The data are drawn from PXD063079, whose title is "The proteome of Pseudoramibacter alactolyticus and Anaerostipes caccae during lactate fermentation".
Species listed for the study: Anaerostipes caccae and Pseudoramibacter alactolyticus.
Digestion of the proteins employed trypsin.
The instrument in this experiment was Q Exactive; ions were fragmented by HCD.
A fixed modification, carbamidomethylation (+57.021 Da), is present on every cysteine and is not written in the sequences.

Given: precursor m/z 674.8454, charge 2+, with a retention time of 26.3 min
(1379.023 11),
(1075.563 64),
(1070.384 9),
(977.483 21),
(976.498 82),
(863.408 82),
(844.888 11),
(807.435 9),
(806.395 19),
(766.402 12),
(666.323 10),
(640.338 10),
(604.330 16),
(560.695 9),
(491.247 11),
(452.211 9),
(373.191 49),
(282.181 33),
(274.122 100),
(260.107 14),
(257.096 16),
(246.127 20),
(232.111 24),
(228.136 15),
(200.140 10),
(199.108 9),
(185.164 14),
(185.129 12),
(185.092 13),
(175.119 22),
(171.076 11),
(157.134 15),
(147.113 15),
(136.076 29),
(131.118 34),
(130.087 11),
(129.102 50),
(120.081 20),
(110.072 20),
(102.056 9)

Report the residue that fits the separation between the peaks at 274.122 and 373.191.
The gap amounts to 99.069; the matching residue is valine (V) at residue mass 99.068.

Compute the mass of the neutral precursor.
First m/z − 1.00728, then × 2: 1347.676 Da.

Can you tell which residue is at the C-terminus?
Lysine [K].

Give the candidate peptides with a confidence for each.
{"ICVIGSDLNTEK": "99%"}

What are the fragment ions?
102.056 (E immonium) | 129.102 (y1-H2O) | 130.087 (y1-NH3) | 147.113 (y1) | 200.140 (internal LN-CO) | 228.136 (internal LN) | 232.111 (internal CV-CO) | 246.127 (a2) | 260.107 (internal CV) | 274.122 (b2) | 373.191 (b3) | 491.247 (y4) | 604.330 (y5) | 806.395 (y7) | 863.408 (y8) | 976.498 (y9) | 1075.563 (y10)

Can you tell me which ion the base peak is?
For m/z 274.122, the assignment is b2: the first 2 residues (IC), charge 1+.

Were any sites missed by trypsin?
Zero missed sites.

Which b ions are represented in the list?
b2 and b3.